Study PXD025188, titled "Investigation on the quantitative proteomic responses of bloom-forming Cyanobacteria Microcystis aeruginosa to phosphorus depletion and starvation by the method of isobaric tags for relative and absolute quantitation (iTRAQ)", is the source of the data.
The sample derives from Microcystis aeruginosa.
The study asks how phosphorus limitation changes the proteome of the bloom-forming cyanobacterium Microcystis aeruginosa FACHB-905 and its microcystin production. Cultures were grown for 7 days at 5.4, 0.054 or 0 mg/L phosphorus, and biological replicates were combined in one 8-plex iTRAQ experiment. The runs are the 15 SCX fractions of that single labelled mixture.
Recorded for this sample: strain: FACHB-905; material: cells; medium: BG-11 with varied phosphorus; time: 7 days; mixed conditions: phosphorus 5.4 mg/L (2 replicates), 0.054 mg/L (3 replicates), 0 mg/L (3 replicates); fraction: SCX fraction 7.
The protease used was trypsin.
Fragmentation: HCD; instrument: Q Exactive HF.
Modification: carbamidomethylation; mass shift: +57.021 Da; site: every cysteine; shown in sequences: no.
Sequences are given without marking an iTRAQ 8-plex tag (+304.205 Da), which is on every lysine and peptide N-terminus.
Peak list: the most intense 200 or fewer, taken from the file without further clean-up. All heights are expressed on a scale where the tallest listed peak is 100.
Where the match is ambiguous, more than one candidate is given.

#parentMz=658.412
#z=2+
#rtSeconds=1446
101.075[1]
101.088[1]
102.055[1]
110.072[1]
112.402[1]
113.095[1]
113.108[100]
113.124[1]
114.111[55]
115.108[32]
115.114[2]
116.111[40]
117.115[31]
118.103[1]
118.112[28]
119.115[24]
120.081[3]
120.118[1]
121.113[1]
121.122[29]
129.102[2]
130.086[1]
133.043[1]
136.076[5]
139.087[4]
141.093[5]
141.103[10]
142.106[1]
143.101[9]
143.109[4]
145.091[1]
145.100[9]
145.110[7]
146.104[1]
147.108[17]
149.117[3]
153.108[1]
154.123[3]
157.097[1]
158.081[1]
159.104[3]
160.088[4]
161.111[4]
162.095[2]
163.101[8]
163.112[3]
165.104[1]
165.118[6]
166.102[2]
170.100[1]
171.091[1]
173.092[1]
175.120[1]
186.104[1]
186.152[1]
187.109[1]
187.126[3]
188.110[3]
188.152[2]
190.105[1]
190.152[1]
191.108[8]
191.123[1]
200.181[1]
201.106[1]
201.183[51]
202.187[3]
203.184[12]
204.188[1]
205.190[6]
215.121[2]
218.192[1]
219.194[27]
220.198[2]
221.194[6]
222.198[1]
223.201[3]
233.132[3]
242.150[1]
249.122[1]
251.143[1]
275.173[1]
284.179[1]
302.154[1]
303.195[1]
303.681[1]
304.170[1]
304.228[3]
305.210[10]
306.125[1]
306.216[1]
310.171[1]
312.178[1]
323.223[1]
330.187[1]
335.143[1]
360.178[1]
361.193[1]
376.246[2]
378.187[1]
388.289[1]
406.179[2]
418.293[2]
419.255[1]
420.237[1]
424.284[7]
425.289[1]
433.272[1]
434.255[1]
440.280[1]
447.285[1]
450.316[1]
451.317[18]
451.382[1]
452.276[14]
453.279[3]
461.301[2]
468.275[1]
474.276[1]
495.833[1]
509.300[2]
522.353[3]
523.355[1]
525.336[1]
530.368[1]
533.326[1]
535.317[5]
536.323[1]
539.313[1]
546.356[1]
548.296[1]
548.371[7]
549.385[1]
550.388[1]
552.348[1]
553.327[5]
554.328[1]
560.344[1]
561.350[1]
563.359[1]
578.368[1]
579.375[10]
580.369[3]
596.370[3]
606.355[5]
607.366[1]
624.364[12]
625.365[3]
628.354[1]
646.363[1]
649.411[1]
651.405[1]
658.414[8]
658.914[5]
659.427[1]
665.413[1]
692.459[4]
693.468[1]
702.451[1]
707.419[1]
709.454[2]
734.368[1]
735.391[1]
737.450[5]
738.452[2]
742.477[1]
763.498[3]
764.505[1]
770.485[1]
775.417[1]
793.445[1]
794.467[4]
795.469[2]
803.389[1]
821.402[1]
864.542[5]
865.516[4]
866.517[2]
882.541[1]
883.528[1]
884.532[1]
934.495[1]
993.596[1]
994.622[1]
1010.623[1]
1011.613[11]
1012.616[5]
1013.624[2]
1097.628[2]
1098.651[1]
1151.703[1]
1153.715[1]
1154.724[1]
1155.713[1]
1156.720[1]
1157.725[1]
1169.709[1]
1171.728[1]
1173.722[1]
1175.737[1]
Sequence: FTAIGAK
ID confidence: 99%
Next best: -
Chemical formula: C47[13C]14H102N14[15N]2O15; Intensity explained: 57%; Bond coverage: 6 of 6; Source protein: ATP-dependent zinc metalloprotease FtsH (ftsH, B0JU71); Protein's organism: Microcystis aeruginosa; Neutral mass: 1314.809 Da; Residues the ladder does not order: none
Interpreted peaks:
| m/z | ion |
|---|---|
| 113.108 | reporter |
| 114.111 | reporter |
| 115.108 | reporter |
| 115.114 | reporter |
| 116.111 | reporter |
| 117.115 | reporter |
| 118.103 | reporter |
| 118.112 | reporter |
| 119.115 | reporter |
| 120.118 | reporter |
| 121.113 | reporter |
| 121.122 | reporter |
| 242.150 | AIG internal |
| 305.210 | intact tag |
| 306.216 | intact tag isotope |
| 424.284 | a1 |
| 425.289 | a1 isotope |
| 451.317 | y1 |
| 452.276 | b1 |
| 453.279 | b1 isotope |
| 522.353 | y2 |
| 523.355 | y2 isotope |
| 525.336 | a2 |
| 535.317 | b2-H2O |
| 536.323 | b2-H2O isotope |
| 553.327 | b2 |
| 554.328 | b2 isotope |
| 579.375 | y3 |
| 596.370 | a3 |
| 606.355 | b3-H2O |
| 624.364 | b3 |
| 625.365 | b3 isotope |
| 649.411 | prec-H2O(2+) |
| 658.414 | prec(2+) |
| 658.914 | prec(2+) isotope |
| 692.459 | y4 |
| 693.468 | y4 isotope |
| 709.454 | a4 |
| 737.450 | b4 |
| 738.452 | b4 isotope |
| 763.498 | y5 |
| 764.505 | y5 isotope |
| 794.467 | b5 |
| 795.469 | b5 isotope |
| 864.542 | y6 |